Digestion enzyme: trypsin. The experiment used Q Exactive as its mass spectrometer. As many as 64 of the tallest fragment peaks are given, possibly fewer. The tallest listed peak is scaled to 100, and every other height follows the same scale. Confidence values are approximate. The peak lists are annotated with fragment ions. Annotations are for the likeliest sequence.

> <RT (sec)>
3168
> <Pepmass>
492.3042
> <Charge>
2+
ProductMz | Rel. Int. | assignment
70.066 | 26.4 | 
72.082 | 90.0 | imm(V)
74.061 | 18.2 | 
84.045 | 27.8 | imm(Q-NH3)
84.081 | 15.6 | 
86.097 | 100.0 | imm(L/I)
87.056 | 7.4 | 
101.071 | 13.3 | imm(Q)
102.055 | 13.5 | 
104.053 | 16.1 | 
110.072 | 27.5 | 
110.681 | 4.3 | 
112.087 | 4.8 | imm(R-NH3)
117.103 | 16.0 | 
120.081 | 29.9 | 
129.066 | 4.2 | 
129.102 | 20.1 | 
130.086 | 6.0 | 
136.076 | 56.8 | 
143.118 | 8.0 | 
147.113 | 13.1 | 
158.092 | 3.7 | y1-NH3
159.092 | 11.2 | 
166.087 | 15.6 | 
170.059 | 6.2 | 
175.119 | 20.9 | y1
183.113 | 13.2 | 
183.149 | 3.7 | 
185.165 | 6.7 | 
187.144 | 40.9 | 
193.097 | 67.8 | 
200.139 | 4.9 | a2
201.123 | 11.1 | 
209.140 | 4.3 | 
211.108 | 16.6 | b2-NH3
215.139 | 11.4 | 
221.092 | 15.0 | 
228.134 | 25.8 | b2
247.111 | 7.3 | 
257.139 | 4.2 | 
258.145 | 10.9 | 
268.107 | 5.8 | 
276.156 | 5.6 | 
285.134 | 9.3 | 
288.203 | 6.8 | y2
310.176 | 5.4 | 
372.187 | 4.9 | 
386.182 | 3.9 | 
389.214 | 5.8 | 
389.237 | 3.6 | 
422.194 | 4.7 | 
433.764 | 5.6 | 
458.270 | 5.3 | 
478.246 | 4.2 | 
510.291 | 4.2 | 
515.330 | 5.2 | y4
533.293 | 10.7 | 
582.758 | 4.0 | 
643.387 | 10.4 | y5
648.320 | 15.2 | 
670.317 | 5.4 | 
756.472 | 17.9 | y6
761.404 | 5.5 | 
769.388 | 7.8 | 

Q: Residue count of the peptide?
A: It contains 8 residues.

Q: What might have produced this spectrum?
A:
  VQIQQVLR - 98%

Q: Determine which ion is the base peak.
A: The peak at m/z 86.097 is assigned to imm(L/I), which represents the immonium ion of leucine or isoleucine.

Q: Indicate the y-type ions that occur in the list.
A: y1, y2, y4, y5 and y6.

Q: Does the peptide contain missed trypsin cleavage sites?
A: Zero missed sites.